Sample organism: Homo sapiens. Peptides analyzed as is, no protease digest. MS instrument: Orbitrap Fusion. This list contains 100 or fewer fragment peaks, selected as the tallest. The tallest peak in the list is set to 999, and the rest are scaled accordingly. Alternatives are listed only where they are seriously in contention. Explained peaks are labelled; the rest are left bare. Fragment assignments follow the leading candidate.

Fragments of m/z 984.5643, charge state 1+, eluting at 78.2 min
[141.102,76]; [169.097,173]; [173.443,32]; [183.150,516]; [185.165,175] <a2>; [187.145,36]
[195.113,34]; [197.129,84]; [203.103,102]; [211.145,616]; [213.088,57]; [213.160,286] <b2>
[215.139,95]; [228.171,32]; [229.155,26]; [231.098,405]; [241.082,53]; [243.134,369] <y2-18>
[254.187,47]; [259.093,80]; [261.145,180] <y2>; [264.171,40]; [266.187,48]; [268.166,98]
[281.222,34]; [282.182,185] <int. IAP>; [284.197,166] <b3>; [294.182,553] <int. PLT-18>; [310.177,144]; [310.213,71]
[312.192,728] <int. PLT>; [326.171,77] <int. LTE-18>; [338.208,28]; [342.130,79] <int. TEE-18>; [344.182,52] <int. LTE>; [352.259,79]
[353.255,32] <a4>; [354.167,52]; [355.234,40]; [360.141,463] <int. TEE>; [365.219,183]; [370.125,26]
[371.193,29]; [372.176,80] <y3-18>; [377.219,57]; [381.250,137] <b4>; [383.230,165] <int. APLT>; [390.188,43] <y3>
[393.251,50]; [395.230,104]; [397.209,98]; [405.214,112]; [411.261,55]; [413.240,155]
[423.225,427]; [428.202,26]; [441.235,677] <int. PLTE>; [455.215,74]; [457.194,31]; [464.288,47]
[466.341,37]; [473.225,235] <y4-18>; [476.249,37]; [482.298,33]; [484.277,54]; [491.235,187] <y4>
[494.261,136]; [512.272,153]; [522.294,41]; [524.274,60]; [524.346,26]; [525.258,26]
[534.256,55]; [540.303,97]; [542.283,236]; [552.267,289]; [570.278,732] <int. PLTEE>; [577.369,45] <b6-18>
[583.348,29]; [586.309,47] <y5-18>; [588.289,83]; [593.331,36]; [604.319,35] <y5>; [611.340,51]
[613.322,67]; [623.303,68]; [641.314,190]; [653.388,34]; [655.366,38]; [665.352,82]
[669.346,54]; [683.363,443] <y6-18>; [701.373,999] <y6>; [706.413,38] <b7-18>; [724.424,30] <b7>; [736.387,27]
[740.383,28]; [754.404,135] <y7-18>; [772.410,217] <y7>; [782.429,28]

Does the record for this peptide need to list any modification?
No, none to report.

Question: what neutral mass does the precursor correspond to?
Using (m/z − 1.00728) × 1, the mass is 983.557 Da.

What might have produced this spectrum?
VIAPLTEEL
How sure: 99%

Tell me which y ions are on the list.
y2, y3, y4, y5, y6 and y7.

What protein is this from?
CAAX prenyl protease 2 (RCE1, Q9Y256), residues 169 to 177.

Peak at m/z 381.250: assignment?
The signal at m/z 381.250 corresponds to b4, namely the first 4 residues (VIAP), charge 1+.

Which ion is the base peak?
m/z 701.373 = y6; the last 6 residues (PLTEEL), charge 1+.